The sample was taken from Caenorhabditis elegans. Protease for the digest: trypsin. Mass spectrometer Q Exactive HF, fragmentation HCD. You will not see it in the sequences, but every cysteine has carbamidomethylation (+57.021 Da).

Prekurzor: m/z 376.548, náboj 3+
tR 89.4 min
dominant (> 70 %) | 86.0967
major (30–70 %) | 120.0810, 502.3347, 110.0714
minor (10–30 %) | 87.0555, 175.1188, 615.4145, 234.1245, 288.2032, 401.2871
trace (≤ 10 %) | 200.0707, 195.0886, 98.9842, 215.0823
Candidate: NFGGHITLIR
How sure: near certain
Mods: none | Measured neutral mass: 1126.622 Da | Order taken from the database: N1-H5
Assignments: immonium L/I at 86.0967; a1 at 87.0555; immonium H at 110.0714; immonium F at 120.0810; y1 at 175.1188; internal GH at 195.0886; a2 at 234.1245; y2 at 288.2032; y3 at 401.2871; y4 at 502.3347; y5 at 615.4145